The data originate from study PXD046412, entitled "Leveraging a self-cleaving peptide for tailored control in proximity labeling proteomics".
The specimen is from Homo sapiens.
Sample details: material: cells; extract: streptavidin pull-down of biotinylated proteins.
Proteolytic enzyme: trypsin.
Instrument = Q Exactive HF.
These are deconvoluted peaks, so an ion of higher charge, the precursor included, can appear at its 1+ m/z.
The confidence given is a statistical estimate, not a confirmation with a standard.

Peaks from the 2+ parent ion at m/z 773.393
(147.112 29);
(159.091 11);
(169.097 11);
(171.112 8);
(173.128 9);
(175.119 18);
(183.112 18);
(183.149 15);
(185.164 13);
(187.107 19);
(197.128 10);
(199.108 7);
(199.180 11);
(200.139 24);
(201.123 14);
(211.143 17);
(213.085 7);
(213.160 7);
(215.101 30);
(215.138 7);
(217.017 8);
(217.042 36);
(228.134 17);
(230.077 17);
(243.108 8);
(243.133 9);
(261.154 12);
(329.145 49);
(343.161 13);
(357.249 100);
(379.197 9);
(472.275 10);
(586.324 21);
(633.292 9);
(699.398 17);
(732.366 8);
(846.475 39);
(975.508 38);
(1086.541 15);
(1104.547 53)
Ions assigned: 147.112: y1 +K; 357.249: y3 +PL; 472.275: y4 +D; 586.324: y5 +N; 699.398: y6 +L; 846.475: y7 +F; 975.508: y8 +E; 1104.547: y9 +E; 215.101: b2 +VD; 329.145: b3 +N; 1086.541: y9-H2O; 187.107: a2; 183.149: internal-PL-CO; 200.139: internal-NL-CO; 211.143: internal-PL; 213.085: internal-DP; 215.138: internal-LE-CO; 228.134: internal-NL; 230.077: internal-DN; 243.133: internal-LE; 343.161: internal-DNL
Candidate sequences: {"VDNLEEFLNDPLK": "99%"}
PTMs: none; Calculated mass: 1544.7722 Da; Share of listed intensity explained: 71%; Bond coverage: 10 of 12; Taxon: Homo sapiens; Observed mass: 1544.771 Da